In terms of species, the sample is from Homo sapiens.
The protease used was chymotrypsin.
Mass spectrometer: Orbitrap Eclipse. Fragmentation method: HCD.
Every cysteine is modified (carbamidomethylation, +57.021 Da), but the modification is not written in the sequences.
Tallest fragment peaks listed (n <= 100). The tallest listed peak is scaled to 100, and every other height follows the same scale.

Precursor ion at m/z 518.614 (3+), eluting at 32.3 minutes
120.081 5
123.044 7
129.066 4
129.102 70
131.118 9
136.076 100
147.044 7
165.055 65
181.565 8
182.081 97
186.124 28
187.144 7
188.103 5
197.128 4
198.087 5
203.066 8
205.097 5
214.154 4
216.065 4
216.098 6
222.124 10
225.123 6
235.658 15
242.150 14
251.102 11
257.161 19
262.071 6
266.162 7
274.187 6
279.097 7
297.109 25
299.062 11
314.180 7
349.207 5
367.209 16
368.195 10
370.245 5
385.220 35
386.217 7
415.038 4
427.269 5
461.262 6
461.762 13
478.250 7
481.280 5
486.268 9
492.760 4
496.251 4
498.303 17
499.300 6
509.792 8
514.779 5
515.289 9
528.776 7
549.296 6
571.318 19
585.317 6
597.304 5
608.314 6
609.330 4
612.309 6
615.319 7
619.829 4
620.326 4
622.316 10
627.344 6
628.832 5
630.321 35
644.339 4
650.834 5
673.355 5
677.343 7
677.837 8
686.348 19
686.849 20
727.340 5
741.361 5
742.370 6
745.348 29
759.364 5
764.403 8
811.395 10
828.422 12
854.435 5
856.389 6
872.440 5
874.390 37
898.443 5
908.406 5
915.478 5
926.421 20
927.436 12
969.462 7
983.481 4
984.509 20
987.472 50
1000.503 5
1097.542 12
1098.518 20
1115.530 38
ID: IQNTLGVNVEHKTT
Match confidence: 0.90
Molecular formula: C66H112N20O23
Calculated mass: 1552.8209 Da
Share of listed intensity explained: 8%
Cleavage: one end was not made by the enzyme
Peak labels: a_2 at 214.154 | b_2-NH3 at 225.123 | b_2 at 242.150 | y_3 at 349.207 | y_4 at 486.268 | y_9²⁺ at 492.760 | y_10²⁺ at 549.296 | y_5-H2O at 597.304 | b_6-H2O at 609.330 | y_5 at 615.319 | b_6 at 627.344 | y_7-NH3 at 811.395 | y_7 at 828.422 | y_9 at 984.509